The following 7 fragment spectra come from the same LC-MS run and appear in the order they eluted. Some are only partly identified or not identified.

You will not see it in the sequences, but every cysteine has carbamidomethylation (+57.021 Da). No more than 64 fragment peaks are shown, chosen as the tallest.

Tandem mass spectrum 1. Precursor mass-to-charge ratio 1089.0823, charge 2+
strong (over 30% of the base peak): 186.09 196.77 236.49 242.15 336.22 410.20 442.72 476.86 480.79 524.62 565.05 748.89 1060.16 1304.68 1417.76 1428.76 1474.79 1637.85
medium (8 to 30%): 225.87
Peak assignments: 1304.68 y13; 1417.76 y14 +I; 1474.79 y15 +G; 1637.85 y16 +Y; 242.15 b3 +AGI; 410.20 b5-NH3; 186.09 internal AN
Hits: {"AGIANLYGIAGSTNVTGDQVKK": 0.60}
Precursor neutral mass: 2176.150 Da

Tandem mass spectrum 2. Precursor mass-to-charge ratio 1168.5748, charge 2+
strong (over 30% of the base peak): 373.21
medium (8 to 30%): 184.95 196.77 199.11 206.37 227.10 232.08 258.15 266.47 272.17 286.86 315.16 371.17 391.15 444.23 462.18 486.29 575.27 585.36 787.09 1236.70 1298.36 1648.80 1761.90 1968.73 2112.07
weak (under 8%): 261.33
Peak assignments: 373.21 y3 +PEK; 486.29 y4 +I; 585.36 y5 +V; 1648.80 y14; 1761.90 y15 +L; 391.15 b3 +VMC; 462.18 b4 +A; 575.27 b5 +I; 258.15 y2-H2O; 199.11 internal PE-CO; 227.10 internal PE; 232.08 internal CA
Hits: {"VMCAILENYQTEEGIVIPEK": 0.90}
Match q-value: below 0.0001
Precursor neutral mass: 2335.135 Da

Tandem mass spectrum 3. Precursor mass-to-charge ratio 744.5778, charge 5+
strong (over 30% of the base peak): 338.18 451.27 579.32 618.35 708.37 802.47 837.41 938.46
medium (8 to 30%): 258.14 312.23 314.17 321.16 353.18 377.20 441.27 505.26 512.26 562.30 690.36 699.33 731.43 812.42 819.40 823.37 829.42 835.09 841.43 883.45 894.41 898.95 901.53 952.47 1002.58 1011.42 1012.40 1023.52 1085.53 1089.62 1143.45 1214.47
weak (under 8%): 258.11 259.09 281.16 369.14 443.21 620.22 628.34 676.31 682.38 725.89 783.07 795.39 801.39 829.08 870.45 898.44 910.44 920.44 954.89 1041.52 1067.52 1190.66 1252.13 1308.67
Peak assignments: 338.18 y2 +YR; 451.27 y3 +I; 579.32 y4 +Q; 708.37 y5 +E; 837.41 y6 +E; 938.46 y7 +T; 1085.53 y8 +F; 312.23 b3 +VIV; 441.27 b4 +E; 618.35 b11 2+; 682.38 b12 2+ +Q; 725.89 b13 2+ +S; 898.44 b16 2+ +SEE; 783.07 b21 3+; 321.16 y2-NH3; 562.30 y4-NH3; 690.36 y5-H2O; 819.40 y6-H2O; 920.44 y7-H2O; 1067.52 y8-H2O; 1252.13 b23-H2O 2+; 1308.67 b24-H2O 2+; 258.11 internal EQ; 258.14 internal EK; 259.09 internal EE; 898.95 b16 2+ isotope
Hits: {"VIVEKPFGHDLQSSEELSTHLSSLFTEEQIYR": 0.90}
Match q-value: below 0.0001
Precursor neutral mass: 3717.853 Da

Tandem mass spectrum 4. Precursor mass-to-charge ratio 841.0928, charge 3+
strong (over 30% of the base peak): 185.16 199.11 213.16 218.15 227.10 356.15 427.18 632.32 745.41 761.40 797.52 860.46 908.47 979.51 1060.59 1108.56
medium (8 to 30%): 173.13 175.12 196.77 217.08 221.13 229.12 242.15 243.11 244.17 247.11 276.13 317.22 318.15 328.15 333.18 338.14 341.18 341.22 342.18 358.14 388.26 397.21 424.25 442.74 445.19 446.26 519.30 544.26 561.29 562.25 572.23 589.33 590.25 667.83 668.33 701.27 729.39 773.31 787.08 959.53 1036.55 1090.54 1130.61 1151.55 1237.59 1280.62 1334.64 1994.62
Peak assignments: 218.15 y2 +AK; 317.22 y3 +V; 388.26 y4 +A; 519.30 y5 +M; 761.40 y7 +NQ; 860.46 y8 +V; 959.53 y9 +V; 1060.59 y10 +T; 213.16 b2 +VL; 341.22 b3 +Q; 589.33 b5 +FT; 668.33 y12-NH3 2+; 729.39 b7-H2O; 1280.62 b12-H2O; 185.16 a2; 242.15 internal AVA; 342.18 internal VNQ; 445.19 internal NQMA
Hits: {"VLQFTGTSTFSEYTVVNQMAVAK": 0.99}
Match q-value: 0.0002
Precursor neutral mass: 2520.257 Da

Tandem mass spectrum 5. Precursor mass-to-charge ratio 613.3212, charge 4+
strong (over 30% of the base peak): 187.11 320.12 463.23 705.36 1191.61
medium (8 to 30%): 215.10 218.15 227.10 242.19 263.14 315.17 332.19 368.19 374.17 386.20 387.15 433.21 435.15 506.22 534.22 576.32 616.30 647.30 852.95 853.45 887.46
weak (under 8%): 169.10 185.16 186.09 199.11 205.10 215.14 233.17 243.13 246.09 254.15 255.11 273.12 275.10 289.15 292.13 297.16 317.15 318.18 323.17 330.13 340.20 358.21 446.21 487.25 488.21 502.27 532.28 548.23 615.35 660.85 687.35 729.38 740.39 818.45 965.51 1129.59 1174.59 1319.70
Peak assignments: 218.15 y2 +AK; 332.19 y3 +N; 463.23 y4 +M; 576.32 y5 +I; 705.36 y6 +E; 818.45 y7 +I; 965.51 y8 +F; 1191.61 y10 +PE; 1319.70 y11 +K; 852.95 y16 2+; 215.10 b2 +DV; 330.13 b3 +D; 387.15 b4 +G; 534.22 b5 +F; 647.30 b6 +L; 315.17 y3-NH3; 446.21 y4-NH3; 687.35 y6-H2O; 1174.59 y10-NH3; 187.11 a2; 506.22 a5; 186.09 internal NA; 199.11 internal PE-CO; 205.10 internal GF; 215.14 internal IE-CO; 227.10 internal PE; 242.19 internal LK; 243.13 internal IE; 246.09 internal MN; 273.12 internal GGAS; 318.18 internal GFL; 320.12 internal DGF; 374.17 internal PEF; 433.21 internal DGFL; 487.25 internal PEFI; 488.21 internal EIMN; 502.27 internal KPEF; 616.30 internal PEFIE; 729.38 internal PEFIEI; 853.45 y16 2+ isotope
Hits: {"DVDGFLVGGASLKPEFIEIMNAK": 0.99}
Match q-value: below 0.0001
Precursor neutral mass: 2449.256 Da

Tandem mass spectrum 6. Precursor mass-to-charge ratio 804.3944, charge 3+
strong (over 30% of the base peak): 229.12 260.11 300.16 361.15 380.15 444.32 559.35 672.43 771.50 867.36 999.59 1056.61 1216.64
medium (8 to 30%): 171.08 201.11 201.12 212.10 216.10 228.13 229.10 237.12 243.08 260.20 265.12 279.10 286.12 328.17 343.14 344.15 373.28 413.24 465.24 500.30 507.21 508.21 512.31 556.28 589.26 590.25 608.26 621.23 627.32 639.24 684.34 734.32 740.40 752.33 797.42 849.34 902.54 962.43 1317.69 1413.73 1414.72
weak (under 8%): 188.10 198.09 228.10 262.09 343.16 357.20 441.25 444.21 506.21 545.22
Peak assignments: 260.20 y2 +IK; 373.28 y3 +L; 444.32 y4 +A; 559.35 y5 +D; 672.43 y6 +L; 771.50 y7 +V; 902.54 y8 +M; 999.59 y9 +P; 500.30 y9 2+; 1056.61 y10 +G; 1216.64 y11 +C; 1317.69 y12 +T; 260.11 b2 +MQ; 361.15 b3 +T; 639.24 b5 +YD; 752.33 b6 +I; 867.36 b7 +D; 1413.73 y13-H2O; 1414.72 y13-NH3; 243.08 b2-NH3; 343.14 b3-H2O; 506.21 b4-H2O; 621.23 b5-H2O; 734.32 b6-H2O; 849.34 b7-H2O; 962.43 b8-H2O; 188.10 internal NT-CO; 198.09 internal NT-H2O; 201.11 internal PM-CO; 201.12 internal DI-CO; 216.10 internal NT; 228.13 internal LN; 229.10 internal PM; 229.12 internal DI; 237.12 internal TY-CO; 262.09 internal TC; 265.12 internal TY; 279.10 internal YD; 286.12 internal GPM; 300.16 internal LDA; 328.17 internal PMV; 343.16 internal DLN; 344.15 internal DID; 380.15 internal TYD; 413.24 internal LDAL; 441.25 internal PMVL; 444.21 internal DLNT; 507.21 internal YDID; 508.21 internal QTYD; 556.28 internal PMVLD; 627.32 internal PMVLDA
Hits: {"MQTYDIDLNTCGPMVLDALIK": 0.99}
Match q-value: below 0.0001
Precursor neutral mass: 2410.161 Da

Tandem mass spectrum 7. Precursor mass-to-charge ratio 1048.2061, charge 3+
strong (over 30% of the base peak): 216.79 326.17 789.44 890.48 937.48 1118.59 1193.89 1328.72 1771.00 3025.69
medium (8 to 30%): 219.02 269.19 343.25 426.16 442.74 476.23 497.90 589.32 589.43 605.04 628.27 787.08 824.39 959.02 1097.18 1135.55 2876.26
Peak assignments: 476.23 y4; 589.32 y5 +I; 789.44 y7 +SL; 890.48 y8 +T; 1118.59 y10 +DL; 1328.72 y12 +PL; 824.39 b8-H2O; 937.48 b9-H2O; 326.17 internal PLD; 628.27 internal PGDTAW
Hits: {"TIPGDTAWLLYDTYGFPLDLTSLIAEEK": 0.60}
Precursor neutral mass: 3141.596 Da

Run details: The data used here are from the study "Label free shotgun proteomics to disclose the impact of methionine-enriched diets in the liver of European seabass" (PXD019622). Taxon: Dicentrarchus labrax. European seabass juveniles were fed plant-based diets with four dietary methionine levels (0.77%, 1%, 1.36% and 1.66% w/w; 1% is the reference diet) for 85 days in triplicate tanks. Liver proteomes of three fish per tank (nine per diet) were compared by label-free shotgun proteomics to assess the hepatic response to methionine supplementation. The sample: material: liver; time: 85 days of feeding. The digesting enzyme was trypsin. Measurements were performed with Q Exactive as the instrument.